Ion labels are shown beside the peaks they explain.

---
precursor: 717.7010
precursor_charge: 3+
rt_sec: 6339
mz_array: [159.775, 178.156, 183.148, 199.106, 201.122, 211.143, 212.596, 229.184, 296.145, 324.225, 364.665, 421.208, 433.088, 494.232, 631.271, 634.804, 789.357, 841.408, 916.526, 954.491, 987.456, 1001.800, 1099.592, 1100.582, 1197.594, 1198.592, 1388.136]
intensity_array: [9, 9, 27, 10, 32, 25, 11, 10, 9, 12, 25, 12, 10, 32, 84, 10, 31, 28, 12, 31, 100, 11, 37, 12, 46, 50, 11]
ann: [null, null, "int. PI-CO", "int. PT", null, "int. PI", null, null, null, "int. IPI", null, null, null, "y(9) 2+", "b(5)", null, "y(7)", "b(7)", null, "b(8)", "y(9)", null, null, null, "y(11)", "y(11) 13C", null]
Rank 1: [+57.0215]-M[+15.9949]ESPIPILPLPTPDAETEK
Confidence in the match: 0.25
Next best: M[+15.9949]E[+57.0215]SPIPILPLPTPDAETEK - 0.05; something else - 0.70
These differ only in where the modification sits.

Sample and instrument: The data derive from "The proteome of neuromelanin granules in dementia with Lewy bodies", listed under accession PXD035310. The sample originates from Homo sapiens. The protein sample was treated with trypsin for digestion. The instrument in this experiment was Orbitrap Fusion Lumos; ions were fragmented by HCD.